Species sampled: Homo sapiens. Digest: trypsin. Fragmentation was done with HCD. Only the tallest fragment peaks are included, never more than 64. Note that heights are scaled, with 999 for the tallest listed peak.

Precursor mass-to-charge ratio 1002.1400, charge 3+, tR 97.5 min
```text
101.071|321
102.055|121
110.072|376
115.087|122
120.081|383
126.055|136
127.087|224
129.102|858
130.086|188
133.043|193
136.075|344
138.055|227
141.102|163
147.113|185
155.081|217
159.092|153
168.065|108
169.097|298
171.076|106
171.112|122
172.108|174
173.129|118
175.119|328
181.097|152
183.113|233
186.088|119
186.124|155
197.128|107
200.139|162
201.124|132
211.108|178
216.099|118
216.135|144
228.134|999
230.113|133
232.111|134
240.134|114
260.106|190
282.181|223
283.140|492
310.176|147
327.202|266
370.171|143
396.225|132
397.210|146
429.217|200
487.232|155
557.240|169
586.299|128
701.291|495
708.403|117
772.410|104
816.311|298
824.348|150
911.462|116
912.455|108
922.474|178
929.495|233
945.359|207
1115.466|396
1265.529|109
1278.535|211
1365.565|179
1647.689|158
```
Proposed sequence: LNVC(+57.02)VSKQPAIM(+15.99)PGQSYGLEDGSC(+57.02)SYK (prob. 90%)
Mods: carbamidomethylation on C4, oxidation on M12 and carbamidomethylation on C24 | Elemental formula: C127H202N34O44S3 | Theoretical neutral mass: 3003.3776 Da | Error: +6.8 ppm | Observed mass: 3003.398 Da
Matched peaks:
| m/z | ion |
|---|---|
| 101.071 | Q immonium |
| 102.055 | E immonium |
| 127.087 | internal PG-CO |
| 129.102 | y1-H2O |
| 130.086 | y1-NH3 |
| 133.043 | C(cam) immonium |
| 136.075 | Y immonium |
| 141.102 | internal PA-CO |
| 147.113 | y1 |
| 155.081 | internal PG |
| 169.097 | internal PA |
| 171.112 | internal GL |
| 186.088 | internal GQ |
| 200.139 | a2 |
| 211.108 | b2-NH3 |
| 216.099 | internal QS |
| 216.135 | internal SK |
| 228.134 | b2 |
| 232.111 | internal VC(+57.02)-CO |
| 260.106 | internal VC(+57.02) |
| 282.181 | internal PAI |
| 283.140 | internal PGQ |
| 310.176 | y2 |
| 327.202 | b3 |
| 370.171 | internal PGQS |
| 397.210 | y3 |
| 429.217 | internal PAIM(+15.99) |
| 487.232 | b4 |
| 557.240 | y4 |
| 586.299 | b5 |
| 701.291 | y6 |
| 816.311 | y7 |
| 824.348 | y15++ |
| 911.462 | b8-H2O |
| 912.455 | b8-NH3 |
| 929.495 | b8 |
| 945.359 | y8 |
| 1115.466 | y10 |
| 1278.535 | y11 |
| 1365.565 | y12 |
| 1647.689 | y15 |